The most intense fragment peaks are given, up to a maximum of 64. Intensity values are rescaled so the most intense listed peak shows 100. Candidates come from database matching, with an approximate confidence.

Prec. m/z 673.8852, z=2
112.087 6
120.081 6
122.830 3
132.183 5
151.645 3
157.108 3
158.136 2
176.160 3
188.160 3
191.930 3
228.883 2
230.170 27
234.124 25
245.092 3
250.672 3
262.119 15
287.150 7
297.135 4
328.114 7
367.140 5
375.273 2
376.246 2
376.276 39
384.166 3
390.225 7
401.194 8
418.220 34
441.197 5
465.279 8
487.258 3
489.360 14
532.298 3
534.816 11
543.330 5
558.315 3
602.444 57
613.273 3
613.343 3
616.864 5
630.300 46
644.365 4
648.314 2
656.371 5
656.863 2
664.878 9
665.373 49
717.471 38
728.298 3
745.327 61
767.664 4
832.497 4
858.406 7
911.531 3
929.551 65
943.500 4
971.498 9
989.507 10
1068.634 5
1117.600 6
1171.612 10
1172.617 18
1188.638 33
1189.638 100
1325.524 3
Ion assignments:
376.276  y1 +K(+229.16)
489.360  y2 +I
602.444  y3 +L
717.471  y4 +D
832.497  y5 +D
929.551  y6 +P
465.279  y6(2+)
543.330  y7(2+) +R
616.864  y8(2+) +F
262.119  b2 +NF
418.220  b3 +R
630.300  b5 +PD
745.327  b6 +D
858.406  b7 +L
971.498  b8 +I
1068.634  y7-NH3
534.816  y7-NH3(2+)
245.092  b2-NH3
401.194  b3-NH3
613.273  b5-NH3
728.298  b6-NH3
234.124  a2
390.225  a3
943.500  a8
664.878  precursor-H2O(2+)
665.373  precursor-NH3(2+)
328.114  internal PDD
441.197  internal PDDL
112.087  imm(R-NH3)
120.081  imm(F)
230.170  intact tag
Interpretation: NFRPDDLIK(+229.16)
Conf.: 0.99
Runners-up: n/a
Explained intensity: 69%; Backbone bonds with an ion: 8 of 8; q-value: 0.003; Stretches of unproven order: none

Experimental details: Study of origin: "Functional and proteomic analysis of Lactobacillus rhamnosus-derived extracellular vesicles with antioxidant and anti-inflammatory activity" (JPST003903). Sample source (organism): Lacticaseibacillus rhamnosus. Experimental condition: strain: BS-Pro-8 (KCTC 15876BP); material: bacterial vesicles (extracellular vesicles and cell-derived vesicles, pooled); method: TMT 6-plex, nano-LC C18, Orbitrap Exploris 480; tmt channels: extracellular vesicles and cell-derived vesicles. Enzyme: trypsin. Method used for fragmentation: HCD.